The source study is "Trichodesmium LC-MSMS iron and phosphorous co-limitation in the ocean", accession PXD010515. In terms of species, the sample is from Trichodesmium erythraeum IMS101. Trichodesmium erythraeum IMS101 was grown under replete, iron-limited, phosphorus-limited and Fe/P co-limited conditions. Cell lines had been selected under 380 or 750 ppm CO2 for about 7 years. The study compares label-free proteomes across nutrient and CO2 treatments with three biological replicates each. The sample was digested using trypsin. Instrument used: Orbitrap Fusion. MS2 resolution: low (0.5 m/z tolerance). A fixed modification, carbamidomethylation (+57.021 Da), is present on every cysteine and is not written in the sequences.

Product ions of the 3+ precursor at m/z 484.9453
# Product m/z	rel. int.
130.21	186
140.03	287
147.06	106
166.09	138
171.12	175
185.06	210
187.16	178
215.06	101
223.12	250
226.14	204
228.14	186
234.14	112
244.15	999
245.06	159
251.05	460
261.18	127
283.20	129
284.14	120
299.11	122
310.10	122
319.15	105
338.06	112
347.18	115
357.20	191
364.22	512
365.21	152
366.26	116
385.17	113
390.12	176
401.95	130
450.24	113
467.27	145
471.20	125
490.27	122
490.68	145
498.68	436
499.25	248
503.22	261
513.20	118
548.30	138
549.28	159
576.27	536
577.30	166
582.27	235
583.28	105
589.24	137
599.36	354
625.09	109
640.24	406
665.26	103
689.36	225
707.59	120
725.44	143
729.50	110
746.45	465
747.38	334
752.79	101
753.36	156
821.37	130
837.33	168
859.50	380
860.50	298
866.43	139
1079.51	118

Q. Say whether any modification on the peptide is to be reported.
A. No, nothing to report.

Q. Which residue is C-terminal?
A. Lysine, i.e. K.

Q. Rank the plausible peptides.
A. {"ETILHIFQNLPK": "99%"}

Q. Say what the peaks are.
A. 147.06 y1 | 244.15 y2 | 357.20 y3 | 471.20 y4 | 599.36 y5 | 746.45 y6 | 859.50 y7 | 498.68 y8^2+ | 549.28 b9^2+ | 226.14 y2-H2O | 576.27 b5-H2O | 689.36 b6-H2O | 577.30 b5-H2O iso1

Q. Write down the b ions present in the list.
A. b9.

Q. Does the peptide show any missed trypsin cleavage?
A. Zero.

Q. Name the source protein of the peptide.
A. Ferric uptake regulation protein (Tery_1958, Q113W3), residues 25 to 36.